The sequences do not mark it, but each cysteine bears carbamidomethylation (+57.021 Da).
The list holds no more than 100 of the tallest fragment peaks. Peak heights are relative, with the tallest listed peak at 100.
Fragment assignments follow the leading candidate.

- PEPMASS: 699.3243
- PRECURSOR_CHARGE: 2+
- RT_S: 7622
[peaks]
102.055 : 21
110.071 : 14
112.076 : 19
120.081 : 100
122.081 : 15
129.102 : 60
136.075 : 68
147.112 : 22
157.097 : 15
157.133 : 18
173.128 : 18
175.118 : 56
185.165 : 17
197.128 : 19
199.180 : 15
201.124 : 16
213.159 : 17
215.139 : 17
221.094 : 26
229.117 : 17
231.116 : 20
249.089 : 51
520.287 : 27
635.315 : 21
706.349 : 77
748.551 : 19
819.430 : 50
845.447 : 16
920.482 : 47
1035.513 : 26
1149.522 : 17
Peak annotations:
ion	m/z
y_1 +R	175.118
y_4 +MLT	520.287
y_5 +D	635.315
y_6 +A	706.349
y_7 +I	819.430
y_8 +T	920.482
y_9 +D	1035.513
b_2 +M(ox)T	249.089
a_2	221.094
int. TI-18	197.128
int. TI	215.139
Putative peptide: M(ox)TNDTIADMLTR (0.99)
Elemental formula: C55H96N16O22S2 | Monoisotopic mass: 1396.6327 Da | Matched intensity: 44% | Bonds covered: 8 of 11 | Order not shown by the fragments: M1-T2, M9-T11

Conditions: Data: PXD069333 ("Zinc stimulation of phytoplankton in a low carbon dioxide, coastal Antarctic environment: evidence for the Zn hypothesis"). The sample: organism: marine phytoplankton community (marine metagenome); material: seawater particulate biomass on GFF filter; setting: coastal Antarctic surface ocean, shipboard incubation; treatment: iron + zinc. Proteins were digested with trypsin. Instrument used: Orbitrap Fusion.